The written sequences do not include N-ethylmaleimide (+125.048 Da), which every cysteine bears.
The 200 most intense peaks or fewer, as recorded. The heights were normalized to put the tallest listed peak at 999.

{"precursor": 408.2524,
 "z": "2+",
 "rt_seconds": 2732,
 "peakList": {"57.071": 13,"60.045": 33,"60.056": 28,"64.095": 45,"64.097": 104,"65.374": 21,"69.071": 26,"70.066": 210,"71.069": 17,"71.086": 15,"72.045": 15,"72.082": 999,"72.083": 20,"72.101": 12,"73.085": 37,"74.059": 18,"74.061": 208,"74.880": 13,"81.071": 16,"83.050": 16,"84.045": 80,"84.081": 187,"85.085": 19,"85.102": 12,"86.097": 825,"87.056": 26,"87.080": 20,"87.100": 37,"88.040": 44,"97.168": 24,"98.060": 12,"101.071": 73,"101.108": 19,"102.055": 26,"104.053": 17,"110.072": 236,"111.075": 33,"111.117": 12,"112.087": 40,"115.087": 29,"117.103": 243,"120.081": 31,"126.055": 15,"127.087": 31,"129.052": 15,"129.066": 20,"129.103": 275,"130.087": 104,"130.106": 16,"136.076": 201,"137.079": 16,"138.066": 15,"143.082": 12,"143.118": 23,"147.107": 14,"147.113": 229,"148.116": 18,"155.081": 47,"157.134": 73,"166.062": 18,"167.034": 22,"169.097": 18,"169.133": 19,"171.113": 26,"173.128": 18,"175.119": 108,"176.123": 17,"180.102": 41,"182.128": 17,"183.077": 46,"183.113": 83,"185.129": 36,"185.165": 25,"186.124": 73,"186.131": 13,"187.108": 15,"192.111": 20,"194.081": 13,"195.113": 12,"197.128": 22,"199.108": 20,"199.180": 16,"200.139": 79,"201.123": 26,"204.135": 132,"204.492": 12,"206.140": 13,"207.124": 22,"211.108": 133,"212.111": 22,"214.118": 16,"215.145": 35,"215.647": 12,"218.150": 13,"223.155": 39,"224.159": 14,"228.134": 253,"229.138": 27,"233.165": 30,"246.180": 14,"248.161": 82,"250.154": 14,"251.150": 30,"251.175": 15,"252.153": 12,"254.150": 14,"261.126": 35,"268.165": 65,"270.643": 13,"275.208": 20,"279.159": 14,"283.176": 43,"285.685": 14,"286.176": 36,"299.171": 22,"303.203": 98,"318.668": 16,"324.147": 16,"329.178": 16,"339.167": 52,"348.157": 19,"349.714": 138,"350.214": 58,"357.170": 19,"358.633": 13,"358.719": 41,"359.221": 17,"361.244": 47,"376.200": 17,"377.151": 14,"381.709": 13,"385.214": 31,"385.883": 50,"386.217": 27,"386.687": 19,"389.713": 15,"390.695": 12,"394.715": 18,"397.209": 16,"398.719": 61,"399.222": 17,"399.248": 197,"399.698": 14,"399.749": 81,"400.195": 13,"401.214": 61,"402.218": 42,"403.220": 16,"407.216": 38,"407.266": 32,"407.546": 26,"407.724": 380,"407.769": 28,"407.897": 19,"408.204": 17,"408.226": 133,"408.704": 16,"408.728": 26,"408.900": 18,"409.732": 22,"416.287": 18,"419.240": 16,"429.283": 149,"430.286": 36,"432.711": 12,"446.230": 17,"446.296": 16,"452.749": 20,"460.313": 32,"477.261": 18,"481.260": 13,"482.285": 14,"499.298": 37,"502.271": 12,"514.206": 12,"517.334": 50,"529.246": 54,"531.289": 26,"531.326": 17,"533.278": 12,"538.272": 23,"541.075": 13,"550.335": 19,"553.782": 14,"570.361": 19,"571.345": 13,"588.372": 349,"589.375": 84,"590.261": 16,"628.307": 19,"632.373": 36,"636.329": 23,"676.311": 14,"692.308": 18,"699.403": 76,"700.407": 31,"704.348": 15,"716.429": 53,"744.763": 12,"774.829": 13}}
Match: VQATIVGK (99%)
Elemental formula: C36H66N10O11 | Theoretical neutral mass: 814.4913 Da | Error: -1.2 ppm | Matched intensity: 50%
Fragment assignments:
72.082  immonium V
73.085  immonium V isotope
74.061  immonium T
84.045  immonium Q-NH3
84.081  immonium K-NH3
85.085  immonium K-NH3 isotope
86.097  immonium L/I
87.100  immonium L/I isotope
101.071  immonium Q
101.108  immonium K
129.103  y1-H2O
130.087  y1-NH3
130.106  y1-H2O isotope
147.113  y1
148.116  y1 isotope
186.124  y2-H2O
187.108  y2-NH3
200.139  a2
204.135  y2
211.108  b2-NH3
212.111  b2-NH3 isotope
228.134  b2
229.138  b2 isotope
285.685  y6-H2O++
286.176  y3-NH3
299.171  b3
303.203  y3
349.714  y7-H2O++
350.214  y7-H2O++ isotope
358.719  y7++
359.221  y7++ isotope
399.248  precursor-H2O++
399.749  precursor-H2O++ isotope
416.287  y4
517.334  y5
570.361  y6-H2O
571.345  y6-NH3
588.372  y6
589.375  y6 isotope
699.403  y7-NH3
700.407  y7-NH3 isotope
716.429  y7

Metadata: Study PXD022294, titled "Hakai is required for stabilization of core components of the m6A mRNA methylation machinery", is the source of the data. The sample derives from Drosophila melanogaster. Recorded for this sample: strain: S2R+; material: cells; genotype: control knockdown (lacZ dsRNA). Enzymatic digestion was performed using trypsin. Data were collected with HCD fragmentation on Q Exactive Plus.